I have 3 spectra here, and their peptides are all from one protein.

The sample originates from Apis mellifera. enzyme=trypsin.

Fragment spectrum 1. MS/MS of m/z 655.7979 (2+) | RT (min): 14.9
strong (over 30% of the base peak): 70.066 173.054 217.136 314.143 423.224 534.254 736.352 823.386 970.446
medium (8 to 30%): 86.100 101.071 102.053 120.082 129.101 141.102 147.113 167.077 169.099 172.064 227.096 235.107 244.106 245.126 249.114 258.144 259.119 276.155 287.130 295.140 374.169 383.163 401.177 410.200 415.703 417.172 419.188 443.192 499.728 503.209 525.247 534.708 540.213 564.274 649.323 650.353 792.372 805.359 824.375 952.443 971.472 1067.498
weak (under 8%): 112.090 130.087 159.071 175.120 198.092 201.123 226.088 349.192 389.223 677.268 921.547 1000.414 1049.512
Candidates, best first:
  GDAPFSSPEFEK	firm, 99%
Fragment assignments:
70.066,imm(P)
217.136,PF-CO internal
823.386,y7
534.254,y9^2
970.446,y8
736.352,y6
173.054,b2
423.224,y3
1067.498,y9
649.323,y5
245.126,PF internal
141.102,AP-CO internal
374.169,PEF internal
258.144,y2-H2O
419.188,PFSS internal
147.113,y1
120.082,imm(F)
129.101,y1-H2O
525.247,y9-H2O^2
169.099,AP internal
276.155,y2
805.359,y7-H2O
102.053,imm(E)
503.209,PEFE internal
235.107,FS internal
952.443,y8-H2O
130.087,y1-NH3
1049.512,y9-H2O
226.088,b3-H2O

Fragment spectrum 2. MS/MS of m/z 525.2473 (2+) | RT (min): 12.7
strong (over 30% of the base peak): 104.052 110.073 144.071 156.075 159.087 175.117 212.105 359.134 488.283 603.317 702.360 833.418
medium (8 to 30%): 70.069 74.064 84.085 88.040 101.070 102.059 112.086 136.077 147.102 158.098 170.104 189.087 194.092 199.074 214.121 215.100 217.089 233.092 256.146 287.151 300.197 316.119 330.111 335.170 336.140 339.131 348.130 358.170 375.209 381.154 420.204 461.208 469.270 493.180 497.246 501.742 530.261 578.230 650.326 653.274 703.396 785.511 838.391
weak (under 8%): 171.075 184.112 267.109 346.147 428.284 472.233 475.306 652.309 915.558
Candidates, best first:
  DTMVDLAER	firm, 99%
Fragment assignments:
104.052,imm(M)
603.317,y5
488.283,y4
702.360,y6
175.117,y1
833.418,y7
330.111,b3-H2O
199.074,b2-H2O
375.209,y3
348.130,b3
189.087,a2
215.100,VD internal
358.170,y3-NH3
88.040,a1
102.059,imm(E)
217.089,b2
158.098,y1-NH3
112.086,imm(R-NH3)
346.147,MVD internal

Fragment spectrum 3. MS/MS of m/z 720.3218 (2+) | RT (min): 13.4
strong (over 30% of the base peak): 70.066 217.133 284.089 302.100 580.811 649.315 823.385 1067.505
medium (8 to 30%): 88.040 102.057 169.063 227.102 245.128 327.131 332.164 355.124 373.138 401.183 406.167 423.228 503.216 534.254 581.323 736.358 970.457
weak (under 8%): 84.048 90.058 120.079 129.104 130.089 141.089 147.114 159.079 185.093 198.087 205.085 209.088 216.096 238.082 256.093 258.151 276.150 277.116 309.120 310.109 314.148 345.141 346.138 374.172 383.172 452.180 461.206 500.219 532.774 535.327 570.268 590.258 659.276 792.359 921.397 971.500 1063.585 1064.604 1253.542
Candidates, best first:
  EGDAPFSSPEFEK	firm, 99%
Fragment assignments:
284.089,b3-H2O
1067.505,y9
217.133,PF-CO internal
823.385,y7
302.100,b3
649.315,y5
70.066,imm(P)
534.254,y9^2
88.040,imm(D)
970.457,y8
736.358,y6
169.063,b2-H2O
423.228,y3
245.128,PF internal
227.102,PE internal
102.057,a1
355.124,b4-H2O
373.138,b4
332.164,PFS internal
503.216,PEFE internal
406.167,EFE internal
147.114,y1
129.104,y1-H2O
84.048,imm(E-H2O)
452.180,b5-H2O
120.079,imm(F)
461.206,SPEF internal
277.116,EF internal
314.148,PFS-H2O internal
1253.542,y11
374.172,PEF internal
258.151,y2-H2O
159.079,a2
345.141,a4
130.089,y1-NH3
276.150,y2
185.093,SP internal

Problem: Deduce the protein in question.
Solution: Uncharacterized protein LOC409179 (409179, A0A7M7R3E7).

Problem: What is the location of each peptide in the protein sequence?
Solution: EGDAPFSSPEFEK (98-110), GDAPFSSPEFEK (99-110), DTMVDLAER (280-288).

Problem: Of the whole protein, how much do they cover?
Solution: 22/476 residues (5%).